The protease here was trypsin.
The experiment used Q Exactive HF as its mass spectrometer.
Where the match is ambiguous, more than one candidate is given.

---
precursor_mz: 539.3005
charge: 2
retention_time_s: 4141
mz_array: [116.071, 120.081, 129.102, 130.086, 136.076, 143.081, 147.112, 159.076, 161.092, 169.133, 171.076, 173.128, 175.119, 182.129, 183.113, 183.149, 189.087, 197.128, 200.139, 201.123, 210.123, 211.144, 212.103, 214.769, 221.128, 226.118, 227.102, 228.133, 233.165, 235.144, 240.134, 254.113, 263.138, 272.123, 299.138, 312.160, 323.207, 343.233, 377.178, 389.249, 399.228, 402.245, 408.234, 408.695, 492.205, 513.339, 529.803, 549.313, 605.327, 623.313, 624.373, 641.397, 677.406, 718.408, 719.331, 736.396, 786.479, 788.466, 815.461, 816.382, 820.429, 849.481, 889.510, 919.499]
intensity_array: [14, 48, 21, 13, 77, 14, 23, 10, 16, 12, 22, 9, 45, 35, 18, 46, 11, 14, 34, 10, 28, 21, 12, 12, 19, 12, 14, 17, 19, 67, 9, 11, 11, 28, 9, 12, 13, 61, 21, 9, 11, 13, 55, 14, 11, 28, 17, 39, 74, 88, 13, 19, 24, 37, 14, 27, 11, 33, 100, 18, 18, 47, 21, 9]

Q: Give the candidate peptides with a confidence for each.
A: YVPLSETIR
Reliability: 0.98
Other possibilities: n/a

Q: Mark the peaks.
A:
mz,ion
136.076,imm(Y)
175.119,y1
235.144,a2
263.138,b2
389.249,y3
399.228,y7-H2O^2
408.234,y7^2
605.327,y5
718.408,y6
815.461,y7

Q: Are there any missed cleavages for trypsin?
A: None were missed.